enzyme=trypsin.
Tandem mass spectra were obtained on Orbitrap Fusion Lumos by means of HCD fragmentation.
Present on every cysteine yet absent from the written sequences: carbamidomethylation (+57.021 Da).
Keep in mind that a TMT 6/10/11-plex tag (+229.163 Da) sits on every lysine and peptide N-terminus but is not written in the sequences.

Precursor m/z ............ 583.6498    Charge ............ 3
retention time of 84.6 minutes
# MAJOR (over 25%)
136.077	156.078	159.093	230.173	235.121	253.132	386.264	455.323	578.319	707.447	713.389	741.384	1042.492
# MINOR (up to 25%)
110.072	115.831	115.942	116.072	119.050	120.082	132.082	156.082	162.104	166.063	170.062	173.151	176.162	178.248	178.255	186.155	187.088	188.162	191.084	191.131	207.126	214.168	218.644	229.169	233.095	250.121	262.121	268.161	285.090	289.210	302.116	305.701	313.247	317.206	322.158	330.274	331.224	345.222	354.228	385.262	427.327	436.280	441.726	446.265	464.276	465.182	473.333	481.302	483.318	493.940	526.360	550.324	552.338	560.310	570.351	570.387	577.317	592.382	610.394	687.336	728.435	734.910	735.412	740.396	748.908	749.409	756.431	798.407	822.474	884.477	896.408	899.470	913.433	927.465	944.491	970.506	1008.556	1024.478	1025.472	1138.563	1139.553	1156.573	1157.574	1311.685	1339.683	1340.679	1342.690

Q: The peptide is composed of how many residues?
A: It contains 10 residues.

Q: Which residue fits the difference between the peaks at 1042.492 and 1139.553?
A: A gap of 97.061 fits proline (P), residue mass 97.053.

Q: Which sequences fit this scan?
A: SFNYWDPKPH, probability 99%

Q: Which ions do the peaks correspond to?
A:
* 110.07 = immonium H
* 120.08 = immonium F
* 136.08 = immonium Y
* 156.08 = y1
* 159.09 = immonium W
* 230.17 = cleaved tag
* 235.12 = y2-H2O
* 253.13 = y2
* 262.12 = int FN
* 289.21 = a1
* 302.12 = int WD
* 305.70 = y3²⁺
* 317.21 = b1
* 354.23 = y4²⁺
* 427.33 = int PK-CO
* 436.28 = a2
* 446.27 = b2-H2O
* 455.32 = int PK
* 464.28 = b2
* 465.18 = int YWD
* 550.32 = a3
* 560.31 = b3-H2O
* 570.35 = int DPK
* 578.32 = b3
* 592.38 = y3-H2O
* 610.39 = y3
* 707.45 = y4
* 713.39 = a4
* 740.40 = b8-NH3²⁺
* 741.38 = b4
* 748.91 = b8²⁺
* 756.43 = int WDPK
* 822.47 = y5
* 899.47 = a5
* 927.47 = b5
* 1008.56 = y6
* 1024.48 = b6-H2O
* 1025.47 = b6-NH3
* 1042.49 = b6
* 1139.55 = b7

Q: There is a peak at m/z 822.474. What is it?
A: For m/z 822.474, the assignment is y5: the last 5 residues (DPKPH), charge 1+.

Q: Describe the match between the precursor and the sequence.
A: Computed m/z 583.6435, giving +10.7 ppm error.

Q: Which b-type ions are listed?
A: b1, b2, b3, b4, b5, b6, b7 and b8.

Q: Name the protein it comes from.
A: 4Fe-4S ferredoxin iron-sulfur binding domain protein (Dhaf_0259, B8G0Q8), residues 169 to 178.